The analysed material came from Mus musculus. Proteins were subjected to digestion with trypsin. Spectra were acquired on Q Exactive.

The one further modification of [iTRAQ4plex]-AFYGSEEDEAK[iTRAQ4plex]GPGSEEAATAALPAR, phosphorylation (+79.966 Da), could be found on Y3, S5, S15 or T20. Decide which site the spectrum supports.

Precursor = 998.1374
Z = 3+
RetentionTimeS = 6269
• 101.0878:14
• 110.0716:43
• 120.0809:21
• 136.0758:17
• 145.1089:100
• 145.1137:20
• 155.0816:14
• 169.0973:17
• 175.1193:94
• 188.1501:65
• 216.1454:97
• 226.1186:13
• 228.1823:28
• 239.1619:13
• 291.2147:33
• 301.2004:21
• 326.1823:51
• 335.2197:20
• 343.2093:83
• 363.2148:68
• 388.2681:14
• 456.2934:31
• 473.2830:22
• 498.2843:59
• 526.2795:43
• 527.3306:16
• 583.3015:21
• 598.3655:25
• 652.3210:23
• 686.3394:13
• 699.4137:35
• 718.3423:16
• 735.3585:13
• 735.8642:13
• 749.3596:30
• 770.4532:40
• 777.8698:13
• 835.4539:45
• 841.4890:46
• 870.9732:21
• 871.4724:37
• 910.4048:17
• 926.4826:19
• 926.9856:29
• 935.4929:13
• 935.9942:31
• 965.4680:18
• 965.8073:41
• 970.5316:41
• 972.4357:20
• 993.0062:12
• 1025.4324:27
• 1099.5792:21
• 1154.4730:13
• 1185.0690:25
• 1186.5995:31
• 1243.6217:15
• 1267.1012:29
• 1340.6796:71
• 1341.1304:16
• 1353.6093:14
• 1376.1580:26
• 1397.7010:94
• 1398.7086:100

For b3 at 526.2795 and b4 at 583.3015, S5 gives a match and placement on Y3 gives none. Take y16++ at 835.4539, y14 at 1340.6796 and y15 at 1397.7010: this evidence fits S5 and not S15. Judged by y9 at 841.4890, y14 at 1340.6796 and y15 at 1397.7010, the fit is to S5 and not to T20. The modification is assigned to S5: [iTRAQ4plex]-AFYGS[Phospho]EEDEAK[iTRAQ4plex]GPGSEEAATAALPAR.

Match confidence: 99%
What each peak is: y1 = 175.1193 | y3 = 343.2093 | y4 = 456.2934 | y5 = 527.3306 | y6 = 598.3655 | y7 = 699.4137 | y8 = 770.4532 | y9 = 841.4890 | y10 = 970.5316 | y11 = 1099.5792 | y12 = 1186.5995 | y13 = 1243.6217 | y14 = 1340.6796 | y15 = 1397.7010 | y16++ = 835.4539 | y17++ = 870.9732 | y18++ = 935.4929 | y19++ = 993.0062 | b1 = 216.1454 | b2 = 363.2148 | b3 = 526.2795 | b4 = 583.3015 | y3-NH3 = 326.1823 | y18-H2O++ = 926.4826 | y18-NH3++ = 926.9856 | y23-H3PO4++ = 1185.0690 | b5-H3PO4 = 652.3210 | b7-H3PO4 = 910.4048 | b8-H3PO4 = 1025.4324 | b9-H3PO4 = 1154.4730 | b11-H3PO4++ = 749.3596 | b12-H3PO4++ = 777.8698 | a1 = 188.1501 | a2 = 335.2197 | a3 = 498.2843 | prec-H3PO4+++ = 965.4680 | int(GP) = 155.0816 | int(PA) = 169.0973 | int(EAK[iTRAQ4plex]) = 473.2830 | immonium F = 120.0809 | immonium Y = 136.0758 | whole tag = 145.1089 | y17++ M+1 = 871.4724 | prec-H3PO4+++ M+1 = 965.8073 | y15 M+1 = 1398.7086